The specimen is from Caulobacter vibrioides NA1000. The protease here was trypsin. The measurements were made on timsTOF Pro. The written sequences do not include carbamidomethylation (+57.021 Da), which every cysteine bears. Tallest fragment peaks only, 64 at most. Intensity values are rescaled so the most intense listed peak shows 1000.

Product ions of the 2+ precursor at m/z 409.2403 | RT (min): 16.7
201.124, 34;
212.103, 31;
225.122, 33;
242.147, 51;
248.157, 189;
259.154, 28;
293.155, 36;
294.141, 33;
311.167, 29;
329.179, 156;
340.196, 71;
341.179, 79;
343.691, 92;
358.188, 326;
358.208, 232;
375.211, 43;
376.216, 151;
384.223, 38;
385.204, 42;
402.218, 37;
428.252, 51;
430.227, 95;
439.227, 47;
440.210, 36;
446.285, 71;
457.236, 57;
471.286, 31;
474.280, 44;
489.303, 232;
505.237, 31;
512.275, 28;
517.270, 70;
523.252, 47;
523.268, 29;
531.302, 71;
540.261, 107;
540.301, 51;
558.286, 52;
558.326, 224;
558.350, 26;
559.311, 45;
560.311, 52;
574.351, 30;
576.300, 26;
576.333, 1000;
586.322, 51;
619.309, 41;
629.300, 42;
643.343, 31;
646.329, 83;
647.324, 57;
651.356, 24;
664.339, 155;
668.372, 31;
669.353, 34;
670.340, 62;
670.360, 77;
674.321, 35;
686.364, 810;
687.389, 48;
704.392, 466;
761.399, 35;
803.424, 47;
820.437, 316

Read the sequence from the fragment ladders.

Taking the precursor at m/z 409.2403 with its charge of 2+, we get a neutral mass of 816.466 Da.

y ions read from the C-terminal end; the starting point is water plus a proton (19.018):
y2 248.157: +229.139 = maybe K + T; order not shown
y3 376.216: +128.059 = Q
y4 489.303: +113.087 = L/I
y5 576.333: +87.030 = S
y6 704.392: +128.059 = Q
MH+ exceeds the last y ion by 113.08, corresponding to L/I

Start at 1.007 (a proton) and follow the b series from the N-terminus:
b2 242.147: +241.140 = maybe L/I + Q; order not shown
b3 329.179: +87.032 = S

Together the steps give LQSLQ{229.139}, with each open stretch written as its mass. Leu and Ile weigh the same, so both are written L.

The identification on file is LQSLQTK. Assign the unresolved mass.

- TK: calculated 229.143, observed 229.139
Its calculated mass is 816.471 Da, and the precursor gives 816.466.

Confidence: confident
Annotation: 576.33 [y5], 704.39 [y6], 489.30 [y4], 358.21 [y3-H2O], 558.33 [y5-H2O], 248.16 [y2], 329.18 [b3], 376.22 [y3], 430.23 [int SLQT], 343.69 [y6-H2O(2+)], 457.24 [int QSLQ], 242.15 [b2], 559.31 [y5-NH3], 225.12 [b2-NH3], 471.29 [y4-H2O], 311.17 [b3-H2O]